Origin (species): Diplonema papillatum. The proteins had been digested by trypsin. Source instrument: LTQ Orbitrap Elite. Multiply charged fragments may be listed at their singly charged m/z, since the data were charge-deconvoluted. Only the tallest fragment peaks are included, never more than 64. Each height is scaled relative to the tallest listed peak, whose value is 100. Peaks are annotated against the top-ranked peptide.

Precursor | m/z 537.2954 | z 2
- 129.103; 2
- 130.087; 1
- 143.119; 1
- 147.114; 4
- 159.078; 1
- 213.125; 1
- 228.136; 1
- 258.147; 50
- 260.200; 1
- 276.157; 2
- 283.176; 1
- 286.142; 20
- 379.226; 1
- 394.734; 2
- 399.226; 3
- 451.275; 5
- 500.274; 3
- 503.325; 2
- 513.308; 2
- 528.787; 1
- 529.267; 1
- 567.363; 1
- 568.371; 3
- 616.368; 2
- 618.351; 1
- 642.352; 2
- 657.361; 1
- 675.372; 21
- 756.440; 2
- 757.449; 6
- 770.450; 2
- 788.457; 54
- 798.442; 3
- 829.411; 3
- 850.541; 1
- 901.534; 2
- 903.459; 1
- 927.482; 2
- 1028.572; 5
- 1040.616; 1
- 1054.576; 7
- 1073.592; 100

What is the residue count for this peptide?
Residues: 9.

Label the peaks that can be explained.
- y1 +K, 147.114
- y2 +E, 276.157
- y4 +KV, 503.325
- y5 +D, 618.351
- y6 +G, 675.372
- y7 +L, 788.457
- y7 2+, 394.734
- y8 +I, 901.534
- y8 2+, 451.275
- b2 +[+57.0215]-DI, 286.142
- b3 +L, 399.226
- b7, 798.442
- b8 +E, 927.482
- y1-H2O, 129.103
- y1-NH3, 130.087
- y6-H2O, 657.361
- y7-H2O, 770.450
- a2, 258.147
- p-NH3 2+, 528.787
- p, 1073.592

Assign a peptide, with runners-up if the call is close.
#1 [+57.0215]-DILGDKVEK [very likely]
#2 D[+57.0215]ILGDKVEK [long shot]
These differ only in where the modification sits.

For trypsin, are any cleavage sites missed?
1, namely after K6.

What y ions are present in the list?
y1, y2, y4, y5, y6, y7 and y8.